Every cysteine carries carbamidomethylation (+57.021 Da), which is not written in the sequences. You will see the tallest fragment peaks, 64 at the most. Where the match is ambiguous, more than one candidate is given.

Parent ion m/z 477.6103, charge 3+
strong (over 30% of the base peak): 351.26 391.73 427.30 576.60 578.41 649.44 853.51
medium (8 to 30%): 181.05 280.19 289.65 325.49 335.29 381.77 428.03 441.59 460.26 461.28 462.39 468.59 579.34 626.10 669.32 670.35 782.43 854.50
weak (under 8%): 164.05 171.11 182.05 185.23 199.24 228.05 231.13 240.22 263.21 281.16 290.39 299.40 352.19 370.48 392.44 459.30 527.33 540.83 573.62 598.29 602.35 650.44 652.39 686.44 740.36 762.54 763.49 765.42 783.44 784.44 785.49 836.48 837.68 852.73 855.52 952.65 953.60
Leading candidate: LGNQNAALAVQAVR(+6.02)
P(correct): 0.99
Other candidates: nothing close
Formula: C54[13C]6H105N21O19; Monoisotopic mass: 1429.8097 Da; Precursor error: -0.4 ppm; Explained intensity: 79%; Cleavages seen: 10 of 13; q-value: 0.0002; Protein's organism: Homo sapiens; Order not shown by the fragments: L1-G2, N3-N5
Peak identities:
  181.05 y1
  280.19 y2
  351.26 y3
  240.22 y4^2
  578.41 y5
  289.65 y5^2
  649.44 y6
  325.49 y6^2
  762.54 y7
  381.77 y7^2
  171.11 b2
  527.33 b5
  598.29 b6
  669.32 b7
  335.29 b7^2
  782.43 b8
  391.73 b8^2
  853.51 b9
  427.30 b9^2
  952.65 b10
  540.83 b11^2
  576.60 b12^2
  626.10 b13^2
  263.21 y2-NH3
  461.28 y4-H2O
  765.42 b8-NH3
  836.48 b9-NH3
  352.19 y3 M+1
  579.34 y5 M+1
  650.44 y6 M+1
  670.35 b7 M+1
  763.49 y7 M+1
  783.44 b8 M+1
  837.68 b9-NH3 M+1
  854.50 b9 M+1
  953.60 b10 M+1

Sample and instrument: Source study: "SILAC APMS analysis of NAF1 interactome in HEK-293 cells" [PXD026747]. Biological source: Homo sapiens. Sample details: strain: Flp-In T-REx 293; material: cells; time: 3 h induction. The peptides result from digestion with trypsin. Acquisition instrument: LTQ Orbitrap Elite. Fragment tolerance: 0.5 m/z.